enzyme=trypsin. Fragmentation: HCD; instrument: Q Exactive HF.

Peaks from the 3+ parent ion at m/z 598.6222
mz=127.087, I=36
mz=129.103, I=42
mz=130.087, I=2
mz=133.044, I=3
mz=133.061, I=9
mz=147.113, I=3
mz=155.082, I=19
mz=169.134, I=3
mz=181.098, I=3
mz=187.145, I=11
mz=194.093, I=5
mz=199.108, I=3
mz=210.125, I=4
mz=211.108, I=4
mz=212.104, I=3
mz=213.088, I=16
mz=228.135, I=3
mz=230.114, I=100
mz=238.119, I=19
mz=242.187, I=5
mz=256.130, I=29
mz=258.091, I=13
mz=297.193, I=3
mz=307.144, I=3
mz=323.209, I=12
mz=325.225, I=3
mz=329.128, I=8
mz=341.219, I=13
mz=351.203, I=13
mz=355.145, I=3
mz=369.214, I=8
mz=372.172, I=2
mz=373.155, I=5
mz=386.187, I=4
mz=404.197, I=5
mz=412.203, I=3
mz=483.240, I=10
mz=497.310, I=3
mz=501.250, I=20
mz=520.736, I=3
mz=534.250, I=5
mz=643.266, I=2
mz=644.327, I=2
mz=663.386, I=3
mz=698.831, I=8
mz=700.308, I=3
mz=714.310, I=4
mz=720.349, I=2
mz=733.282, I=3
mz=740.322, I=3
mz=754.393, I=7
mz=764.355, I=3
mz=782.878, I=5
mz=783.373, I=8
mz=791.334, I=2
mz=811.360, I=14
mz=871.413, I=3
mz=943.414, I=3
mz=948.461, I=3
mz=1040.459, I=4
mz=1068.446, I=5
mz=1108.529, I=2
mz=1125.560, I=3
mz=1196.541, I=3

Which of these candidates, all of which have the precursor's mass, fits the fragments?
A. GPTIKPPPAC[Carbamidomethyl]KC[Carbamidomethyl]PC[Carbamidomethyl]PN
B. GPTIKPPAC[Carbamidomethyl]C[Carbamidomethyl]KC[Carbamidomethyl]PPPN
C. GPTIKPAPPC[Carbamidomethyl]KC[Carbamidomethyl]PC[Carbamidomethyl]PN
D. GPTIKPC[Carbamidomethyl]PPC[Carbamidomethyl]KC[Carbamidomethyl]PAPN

Answer: D
Per candidate, the matched b and y ions number 7 for A, 7 for B, 7 for C and 13 for D.

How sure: confident, 99%
Interpreted peaks:
230.114	y2
127.087	a2
256.130	b3
155.082	b2
238.119	b3-H2O
213.088	y2-NH3
351.203	b4-H2O
341.219	a4
258.091	int(PC[Carbamidomethyl])
483.240	int(KPC[Carbamidomethyl]P)
133.061	y1
329.128	int(C[Carbamidomethyl]PA)
369.214	b4
698.831	b12++
783.373	b14++ isotope
754.393	b7
782.878	b14++
242.187	int(IK)
386.187	int(KPC[Carbamidomethyl])
1040.459	y9
714.310	int(PC[Carbamidomethyl]KC[Carbamidomethyl]PA)
740.322	int(PC[Carbamidomethyl]PPC[Carbamidomethyl]K)
355.145	int(PC[Carbamidomethyl]P)
212.104	y2-H2O
133.044	immonium C(cam)
228.135	a3
520.736	y9++
181.098	int(PT-H2O)
199.108	int(PT)
943.414	y8
497.310	b5
1108.529	b10
643.266	int(PPC[Carbamidomethyl]KC[Carbamidomethyl])